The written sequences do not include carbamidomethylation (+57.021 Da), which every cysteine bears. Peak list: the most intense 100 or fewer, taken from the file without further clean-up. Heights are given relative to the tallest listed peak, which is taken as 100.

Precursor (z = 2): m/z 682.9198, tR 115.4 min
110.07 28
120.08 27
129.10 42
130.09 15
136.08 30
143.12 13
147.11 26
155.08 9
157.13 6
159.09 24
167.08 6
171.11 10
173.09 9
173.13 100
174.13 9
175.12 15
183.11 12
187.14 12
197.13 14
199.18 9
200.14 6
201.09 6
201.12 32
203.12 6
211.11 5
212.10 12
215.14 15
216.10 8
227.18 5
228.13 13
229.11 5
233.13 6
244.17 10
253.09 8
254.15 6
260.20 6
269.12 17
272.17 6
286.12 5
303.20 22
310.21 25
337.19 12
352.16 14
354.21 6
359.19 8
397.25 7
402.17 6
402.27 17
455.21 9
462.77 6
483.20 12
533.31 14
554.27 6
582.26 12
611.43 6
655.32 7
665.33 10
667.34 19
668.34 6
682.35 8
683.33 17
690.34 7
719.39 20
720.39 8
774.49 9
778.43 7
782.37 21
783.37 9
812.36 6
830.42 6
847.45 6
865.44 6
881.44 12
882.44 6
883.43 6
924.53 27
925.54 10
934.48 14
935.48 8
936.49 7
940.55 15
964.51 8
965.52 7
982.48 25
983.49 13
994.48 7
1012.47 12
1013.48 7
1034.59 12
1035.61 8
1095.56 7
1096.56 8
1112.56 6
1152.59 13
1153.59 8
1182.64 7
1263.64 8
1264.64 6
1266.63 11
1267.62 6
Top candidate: LTLLPTVVMHLK (prob. 0.99)
Elemental formula: C64H113N15O15S; Precursor error: -0.8 ppm; Explained intensity: 19%; Protein match: Protein IWS1 homolog (Iws1, Q8C1D8); Location: 535-546; Precursor neutral mass: 1363.825 Da; Stretches of unproven order: L1-T2, P5-M9
Fragment matches:
- 110.07: immonium H
- 129.10: y1-H2O
- 130.09: y1-NH3
- 147.11: y1
- 187.14: a2
- 197.13: b2-H2O
- 215.14: b2
- 260.20: y2
- 310.21: b3-H2O
- 397.25: y3
- 462.77: y8^2
- 924.53: y8
- 925.54: y8+i
Probable second peptide in the scan: SLMVDHVTEVSQWMVGVK (3+, m/z 682.34): b2 201.12, y3 303.20, y4 402.27, y5 533.31, y6 719.39, y7 847.45, b8 883.43, y8 934.48, b9 1012.47, y11 1263.64

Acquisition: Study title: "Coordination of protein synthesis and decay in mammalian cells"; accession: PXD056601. Species sampled: Mus musculus. Digestion enzyme: trypsin. Setup: Orbitrap Exploris 480, HCD.